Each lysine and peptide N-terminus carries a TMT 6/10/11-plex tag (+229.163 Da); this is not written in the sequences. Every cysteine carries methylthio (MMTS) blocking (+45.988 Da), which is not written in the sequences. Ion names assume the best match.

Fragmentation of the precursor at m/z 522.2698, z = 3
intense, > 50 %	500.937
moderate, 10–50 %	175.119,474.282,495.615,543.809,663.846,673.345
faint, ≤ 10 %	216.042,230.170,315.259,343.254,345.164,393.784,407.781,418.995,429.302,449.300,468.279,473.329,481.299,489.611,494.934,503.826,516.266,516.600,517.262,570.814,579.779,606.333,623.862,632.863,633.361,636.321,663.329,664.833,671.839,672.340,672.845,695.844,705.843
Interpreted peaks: y(1)+ +R = 175.119 | b(1)+ +I = 343.254 | b(3)++ +NK = 407.781 | b(4)++ +M[+15.9949] = 481.299 | b(7)++ +Y[+79.9663]AD = 695.844 | a(1)+ = 315.259 | a(2)+ = 429.302 | precursor-H3PO4+++ = 489.611 | precursor-CH4SO+++ = 500.937 | precursor-H2O+++ = 516.266 | precursor-NH3+++ = 516.600 | Imm-Y(ph) = 216.042 | intact tag = 230.170
Match: INKM[+15.9949]Y[+79.9663]ADR
Certainty: 90%
Modifications: oxidation on M4 and phosphorylation on Y5
Calculated monoisotopic mass: 1563.7886 Da
Share of listed intensity explained: 43%
Backbone bonds with an ion: 4 of 7
Neutral mass: 1563.788 Da

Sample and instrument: The sample analysed here came from Mus musculus. Recorded for this sample: strain: C57BL/6J; material: quadriceps muscle; extract: TiO2 phosphopeptide enrichment (acetyl-lysine flow-through); sex: male; mixed groups: young, aged, aged + Corylin, pooled reference. Proteolytic enzyme: trypsin. Instrument | Orbitrap Fusion Lumos.